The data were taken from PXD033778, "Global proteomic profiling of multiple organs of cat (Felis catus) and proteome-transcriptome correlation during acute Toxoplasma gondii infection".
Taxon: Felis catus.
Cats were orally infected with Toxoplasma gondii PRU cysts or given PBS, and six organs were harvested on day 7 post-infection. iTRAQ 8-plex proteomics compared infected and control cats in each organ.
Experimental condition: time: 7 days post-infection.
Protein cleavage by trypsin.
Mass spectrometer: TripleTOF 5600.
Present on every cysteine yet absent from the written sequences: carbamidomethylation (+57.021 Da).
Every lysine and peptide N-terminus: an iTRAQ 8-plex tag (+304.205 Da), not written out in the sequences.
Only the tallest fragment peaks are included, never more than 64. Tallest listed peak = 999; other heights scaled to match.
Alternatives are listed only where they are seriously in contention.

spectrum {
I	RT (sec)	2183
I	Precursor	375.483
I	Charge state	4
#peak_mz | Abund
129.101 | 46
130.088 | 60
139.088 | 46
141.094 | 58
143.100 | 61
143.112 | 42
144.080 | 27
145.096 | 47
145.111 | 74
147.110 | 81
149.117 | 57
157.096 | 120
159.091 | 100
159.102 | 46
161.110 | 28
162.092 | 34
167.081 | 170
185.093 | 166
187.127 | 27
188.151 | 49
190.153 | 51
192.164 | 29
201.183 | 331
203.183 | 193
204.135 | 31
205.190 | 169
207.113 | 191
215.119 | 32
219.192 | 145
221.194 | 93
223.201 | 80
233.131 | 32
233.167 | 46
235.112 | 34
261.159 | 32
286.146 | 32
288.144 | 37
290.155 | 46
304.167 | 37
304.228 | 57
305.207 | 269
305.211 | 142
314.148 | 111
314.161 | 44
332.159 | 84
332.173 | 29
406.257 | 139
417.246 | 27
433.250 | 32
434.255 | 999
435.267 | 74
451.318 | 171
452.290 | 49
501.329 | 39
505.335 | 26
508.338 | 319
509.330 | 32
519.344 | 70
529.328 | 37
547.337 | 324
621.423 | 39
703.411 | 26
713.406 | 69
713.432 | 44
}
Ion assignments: 434.255: b1, 547.337: b2, 508.338: y2, 451.318: y1, 305.211: whole tag, 406.257: a1, 314.148: int. PSF-H2O, 332.159: int. PSF, 519.344: a2, 713.406: b4-H2O, 621.423: y3, 529.328: b2-H2O
Sequence: ELPSFLGK
Assignment confidence: 99%
Monoisotopic mass: 1497.9016 Da | Matched intensity: 40% | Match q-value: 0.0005 | Protein match: Protein S100 (S100A4, A0ABI7WR36) | Residues: 73-80 | Observed mass: 1497.903 Da